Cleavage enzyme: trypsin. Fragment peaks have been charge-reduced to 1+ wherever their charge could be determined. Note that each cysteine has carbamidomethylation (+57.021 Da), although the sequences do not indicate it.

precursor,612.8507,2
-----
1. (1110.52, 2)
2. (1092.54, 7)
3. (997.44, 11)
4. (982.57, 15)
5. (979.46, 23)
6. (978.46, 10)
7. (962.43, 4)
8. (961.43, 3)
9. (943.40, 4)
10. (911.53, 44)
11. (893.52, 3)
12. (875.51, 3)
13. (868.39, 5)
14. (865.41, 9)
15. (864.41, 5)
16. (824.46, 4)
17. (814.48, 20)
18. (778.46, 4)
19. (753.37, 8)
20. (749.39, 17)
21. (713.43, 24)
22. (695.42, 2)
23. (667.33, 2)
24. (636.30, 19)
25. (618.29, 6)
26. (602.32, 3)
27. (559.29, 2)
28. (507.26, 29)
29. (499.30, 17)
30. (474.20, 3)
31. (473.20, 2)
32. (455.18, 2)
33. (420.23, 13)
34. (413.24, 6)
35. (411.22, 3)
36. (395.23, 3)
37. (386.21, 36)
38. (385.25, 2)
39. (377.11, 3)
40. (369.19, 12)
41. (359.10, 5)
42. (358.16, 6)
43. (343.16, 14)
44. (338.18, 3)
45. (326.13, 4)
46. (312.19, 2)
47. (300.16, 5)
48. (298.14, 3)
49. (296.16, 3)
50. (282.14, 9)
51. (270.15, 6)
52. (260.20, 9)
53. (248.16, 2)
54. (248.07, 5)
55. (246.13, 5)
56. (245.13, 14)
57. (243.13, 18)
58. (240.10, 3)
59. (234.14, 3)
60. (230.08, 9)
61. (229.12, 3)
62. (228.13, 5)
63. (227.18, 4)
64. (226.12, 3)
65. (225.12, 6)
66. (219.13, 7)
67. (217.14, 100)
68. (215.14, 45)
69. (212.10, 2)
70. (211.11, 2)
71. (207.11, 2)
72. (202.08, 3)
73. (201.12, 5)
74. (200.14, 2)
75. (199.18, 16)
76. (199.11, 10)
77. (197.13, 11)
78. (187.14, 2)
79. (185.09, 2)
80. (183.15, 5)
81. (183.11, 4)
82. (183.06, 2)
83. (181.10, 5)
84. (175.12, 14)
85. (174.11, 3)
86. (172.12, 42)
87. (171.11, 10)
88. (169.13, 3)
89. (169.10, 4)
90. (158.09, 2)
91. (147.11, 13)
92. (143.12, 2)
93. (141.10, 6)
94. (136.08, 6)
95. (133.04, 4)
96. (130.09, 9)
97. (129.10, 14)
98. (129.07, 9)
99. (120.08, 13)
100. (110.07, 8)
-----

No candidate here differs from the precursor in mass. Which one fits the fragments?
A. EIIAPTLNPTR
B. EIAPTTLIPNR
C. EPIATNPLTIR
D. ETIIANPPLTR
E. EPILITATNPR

Answer: B
Ion types: b and y; matched: 3 for A, 9 for B, 4 for C, 1 for D and 2 for E.

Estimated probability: 0.99
Explained peaks: {"y1": 175.12, "y3": 386.21, "y4": 499.30, "y6": 713.43, "y7": 814.48, "y8": 911.53, "y9": 982.57, "b2": 243.13, "b4": 411.22, "y1-NH3": 158.09, "y3-NH3": 369.19, "y6-H2O": 695.42, "y8-H2O": 893.52, "b2-H2O": 225.12, "b3-H2O": 296.16, "a2": 215.14, "internal APT": 270.15, "internal PTT-H2O": 282.14, "internal PTT": 300.16, "internal PTTL": 413.24}